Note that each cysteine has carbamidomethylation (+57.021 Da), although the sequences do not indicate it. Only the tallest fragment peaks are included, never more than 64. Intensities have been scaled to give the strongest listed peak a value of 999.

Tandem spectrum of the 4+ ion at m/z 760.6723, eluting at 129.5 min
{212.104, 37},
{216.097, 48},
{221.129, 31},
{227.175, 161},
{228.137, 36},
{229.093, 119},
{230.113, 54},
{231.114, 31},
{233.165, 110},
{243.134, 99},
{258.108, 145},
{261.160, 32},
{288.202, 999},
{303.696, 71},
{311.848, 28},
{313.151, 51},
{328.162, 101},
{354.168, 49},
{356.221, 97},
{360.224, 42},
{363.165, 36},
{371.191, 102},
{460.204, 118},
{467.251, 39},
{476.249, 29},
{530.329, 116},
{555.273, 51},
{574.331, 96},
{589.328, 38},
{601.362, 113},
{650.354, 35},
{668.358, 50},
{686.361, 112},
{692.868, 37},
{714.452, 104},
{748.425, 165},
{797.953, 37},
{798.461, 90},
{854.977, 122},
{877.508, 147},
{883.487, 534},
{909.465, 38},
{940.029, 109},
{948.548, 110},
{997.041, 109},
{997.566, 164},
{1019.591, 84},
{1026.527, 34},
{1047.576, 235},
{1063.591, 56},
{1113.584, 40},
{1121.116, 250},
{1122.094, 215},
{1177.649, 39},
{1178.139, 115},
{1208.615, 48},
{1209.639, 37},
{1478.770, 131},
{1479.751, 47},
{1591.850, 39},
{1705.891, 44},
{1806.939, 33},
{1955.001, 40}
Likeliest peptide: TTQELLIFTNLGNVIYRPIHELADIR (90%)
Formula: C138H223N37O40; Monoisotopic mass: 3038.6553 Da; Error: +1.6 ppm; Bond coverage: 11 of 25; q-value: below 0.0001
Annotated peaks:
* 288.202 = y2
* 1063.591 = y9
* 748.425 = y12++
* 797.953 = y13++
* 854.977 = y14++
* 883.487 = y15++
* 589.328 = y15+++
* 940.029 = y16++
* 997.041 = y17++
* 1121.116 = y19++
* 1177.649 = y20++
* 460.204 = b4
* 686.361 = b6
* 1047.576 = b9
* 313.151 = b3-H2O
* 555.273 = b5-H2O
* 668.358 = b6-H2O
* 212.104 = internal TQ-H2O
* 216.097 = internal TN
* 227.175 = internal LL
* 230.113 = internal TQ
* 233.165 = internal IF-CO
* 243.134 = internal EL
* 258.108 = internal QE
* 261.160 = internal IF
* 363.165 = internal FTN
* 371.191 = internal QEL
* 476.249 = internal IFTN

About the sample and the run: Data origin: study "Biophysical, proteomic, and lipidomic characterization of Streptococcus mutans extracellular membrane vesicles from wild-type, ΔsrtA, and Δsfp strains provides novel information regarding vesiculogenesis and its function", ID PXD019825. Species of origin: Streptococcus mutans serotype C. Experimental condition: material: cytoplasmic membrane; medium: Terleckyj defined medium; genotype: srtA deletion. Enzyme used for proteolysis: trypsin. Mass spectrometer used: Q Exactive HF.